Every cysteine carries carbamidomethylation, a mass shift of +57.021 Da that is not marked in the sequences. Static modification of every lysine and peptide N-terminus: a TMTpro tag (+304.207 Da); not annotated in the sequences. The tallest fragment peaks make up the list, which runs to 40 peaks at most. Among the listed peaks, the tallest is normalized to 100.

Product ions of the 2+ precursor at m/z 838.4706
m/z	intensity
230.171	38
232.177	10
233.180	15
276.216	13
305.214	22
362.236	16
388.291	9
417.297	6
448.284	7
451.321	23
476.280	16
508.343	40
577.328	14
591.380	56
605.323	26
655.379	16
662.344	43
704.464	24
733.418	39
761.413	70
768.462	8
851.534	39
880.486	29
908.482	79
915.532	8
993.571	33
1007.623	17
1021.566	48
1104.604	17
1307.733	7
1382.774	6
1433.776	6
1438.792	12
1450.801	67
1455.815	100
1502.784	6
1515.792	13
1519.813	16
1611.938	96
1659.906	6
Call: GNEGVFIM[Oxidation]GK
P(correct): 99%
Lower-ranked matches: nothing close
Modified residues: oxidation on M8; Molecular formula: C62[13C]14H124N14[15N]4O21S; Calculated monoisotopic mass: 1674.9260 Da; Share of listed intensity explained: 62%; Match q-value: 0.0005; From protein: Beta-sarcoglycan (SGCB, Q16585); Residues: 228-237; Taxon: Homo sapiens; Measured neutral mass: 1674.927 Da; Residues the ladder does not order: none
Explained peaks: 451.32 -> y1; 508.34 -> y2; 655.38 -> y3; 768.46 -> y4; 915.53 -> y5; 362.24 -> b1; 476.28 -> b2; 605.32 -> b3; 662.34 -> b4; 761.41 -> b5; 908.48 -> b6; 1021.57 -> b7; 591.38 -> y3-CH4SO; 704.46 -> y4-CH4SO; 851.53 -> y5-CH4SO; 1007.62 -> y7-CH4SO; 1104.60 -> b8-CH4SO; 448.28 -> a2; 577.33 -> a3; 733.42 -> a5; 880.49 -> a6; 993.57 -> a7; 305.21 -> intact tag

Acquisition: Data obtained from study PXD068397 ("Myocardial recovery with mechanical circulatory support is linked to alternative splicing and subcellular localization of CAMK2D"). Sample organism: Homo sapiens. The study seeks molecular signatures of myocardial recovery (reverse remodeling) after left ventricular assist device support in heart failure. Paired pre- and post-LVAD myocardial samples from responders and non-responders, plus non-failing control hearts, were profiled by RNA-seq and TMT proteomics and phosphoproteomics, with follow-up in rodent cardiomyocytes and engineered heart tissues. Protease for the digest: trypsin. The peptides were measured on Q Exactive HF-X. Peaks come from MaxQuant's processed lists, in which most multiply charged fragments are given as 1+.